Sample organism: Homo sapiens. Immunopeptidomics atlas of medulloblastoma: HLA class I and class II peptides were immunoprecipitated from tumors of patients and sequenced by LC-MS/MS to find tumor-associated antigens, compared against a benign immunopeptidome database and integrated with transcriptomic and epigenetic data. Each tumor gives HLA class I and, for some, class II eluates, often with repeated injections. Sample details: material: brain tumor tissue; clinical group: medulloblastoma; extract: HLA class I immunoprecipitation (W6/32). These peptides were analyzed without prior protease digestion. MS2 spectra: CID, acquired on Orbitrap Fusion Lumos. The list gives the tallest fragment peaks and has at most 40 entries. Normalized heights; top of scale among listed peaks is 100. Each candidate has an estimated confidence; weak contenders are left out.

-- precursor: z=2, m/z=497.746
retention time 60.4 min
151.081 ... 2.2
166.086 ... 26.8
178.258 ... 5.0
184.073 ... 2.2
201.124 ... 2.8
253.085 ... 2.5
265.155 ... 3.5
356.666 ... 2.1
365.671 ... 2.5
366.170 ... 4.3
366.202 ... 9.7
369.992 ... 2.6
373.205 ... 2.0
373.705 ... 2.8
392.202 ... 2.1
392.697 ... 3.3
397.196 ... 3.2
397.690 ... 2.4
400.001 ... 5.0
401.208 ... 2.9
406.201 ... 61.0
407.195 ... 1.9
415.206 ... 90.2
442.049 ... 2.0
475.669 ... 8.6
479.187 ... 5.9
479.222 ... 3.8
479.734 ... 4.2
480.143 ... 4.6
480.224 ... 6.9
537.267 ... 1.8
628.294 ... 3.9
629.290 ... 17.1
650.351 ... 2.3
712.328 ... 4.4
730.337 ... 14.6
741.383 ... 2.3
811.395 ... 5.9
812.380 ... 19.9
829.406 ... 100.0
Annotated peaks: y1+ = 166.086, int. SL = 201.124, y2+ = 265.155, y3+ = 366.202, y5+ = 537.267, b6+ = 629.290, y6+ = 650.351, b7-H2O+ = 712.328, b7+ = 730.337, b8-H2O+ = 811.395, b8-NH3+ = 812.380, b8+ = 829.406
Hits:
1) QESLGNTVF (almost certain, 99%)
PTMs: none
Theoretical neutral mass: 993.4767 Da
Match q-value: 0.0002
Protein match: E3 ubiquitin-protein ligase Praja-2 (PJA2, O43164)
Protein positions: 194-202
Organism: Homo sapiens
Measured neutral mass: 993.477 Da
Residues the ladder does not order: Q1-S3, G5-N6